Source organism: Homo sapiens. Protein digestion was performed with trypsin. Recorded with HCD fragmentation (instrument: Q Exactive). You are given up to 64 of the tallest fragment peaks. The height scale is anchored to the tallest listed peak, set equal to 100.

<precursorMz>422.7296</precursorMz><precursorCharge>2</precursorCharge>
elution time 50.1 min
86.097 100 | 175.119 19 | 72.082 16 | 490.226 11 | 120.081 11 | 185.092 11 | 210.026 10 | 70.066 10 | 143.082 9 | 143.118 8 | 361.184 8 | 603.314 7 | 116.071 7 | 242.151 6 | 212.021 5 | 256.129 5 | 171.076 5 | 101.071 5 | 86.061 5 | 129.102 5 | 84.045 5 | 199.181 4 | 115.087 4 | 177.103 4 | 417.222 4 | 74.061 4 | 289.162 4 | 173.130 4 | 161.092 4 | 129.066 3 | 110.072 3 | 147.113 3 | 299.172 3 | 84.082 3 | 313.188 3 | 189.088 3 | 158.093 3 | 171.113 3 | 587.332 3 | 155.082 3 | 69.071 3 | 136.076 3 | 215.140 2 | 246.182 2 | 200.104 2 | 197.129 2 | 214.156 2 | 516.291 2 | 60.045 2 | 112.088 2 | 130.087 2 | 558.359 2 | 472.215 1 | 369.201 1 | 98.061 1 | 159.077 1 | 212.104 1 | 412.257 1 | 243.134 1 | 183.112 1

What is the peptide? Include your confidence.
QLLEEGR [good, 85%]; alternatively another sequence or form [speculative, 15%]

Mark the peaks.
ion	m/z
y1	175.119
y3	361.184
y4	490.226
y5	603.314
b2	242.151
y1-NH3	158.093
y4-H2O	472.215
a1	101.071
a2	214.156
LE-CO internal	215.140
LE internal	243.134
imm(E-H2O)	84.045
imm(L/I)	86.097
imm(R-NH3)	112.088

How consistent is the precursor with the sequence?
Using the theoretical m/z of 422.7298, one obtains an error of -0.5 ppm.

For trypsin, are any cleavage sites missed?
No, none.